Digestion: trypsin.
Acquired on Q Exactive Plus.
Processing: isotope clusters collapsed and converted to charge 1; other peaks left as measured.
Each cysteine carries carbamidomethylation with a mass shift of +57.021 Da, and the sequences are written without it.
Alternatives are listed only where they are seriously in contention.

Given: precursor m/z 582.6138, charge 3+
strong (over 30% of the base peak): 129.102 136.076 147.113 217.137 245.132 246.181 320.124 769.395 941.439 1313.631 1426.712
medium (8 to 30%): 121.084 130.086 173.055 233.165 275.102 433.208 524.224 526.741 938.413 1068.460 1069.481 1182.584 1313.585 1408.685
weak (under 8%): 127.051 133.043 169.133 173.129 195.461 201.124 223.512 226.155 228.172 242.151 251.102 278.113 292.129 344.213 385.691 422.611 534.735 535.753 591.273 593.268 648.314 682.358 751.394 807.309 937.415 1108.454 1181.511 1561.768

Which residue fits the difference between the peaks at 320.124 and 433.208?
The observed gap, 113.084, agrees with the residue mass of leucine or isoleucine (L/I), 113.084.

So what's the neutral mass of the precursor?
Taking the proton mass 1.00728 off the m/z and then multiplying by 3 gives 1744.820 Da.

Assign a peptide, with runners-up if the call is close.
DGFIMLQGDHRDDVK [0.99]

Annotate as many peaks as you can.
y1-H2O at 129.102, y1-NH3 at 130.086, y1 at 147.113, b2 at 173.055, int(IM-CO) at 217.137, y2-H2O at 228.172, int(LQ) at 242.151, int(IM) at 245.132, y2 at 246.181, a3 at 292.129, b3 at 320.124, b4 at 433.208, int(DHRD) at 524.224, y9-NH3^2 at 526.741, y11-H2O^2 at 648.314, y6 at 769.395, y8 at 941.439, y10 at 1182.584, y11 at 1313.631, y12 at 1426.712

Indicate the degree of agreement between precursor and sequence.
m/z (calc) = 582.6140; error = -0.4 ppm.

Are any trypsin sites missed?
1, after R11.

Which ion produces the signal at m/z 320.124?
Peak m/z 320.124 -> b3: the first 3 residues (DGF), charge 1+.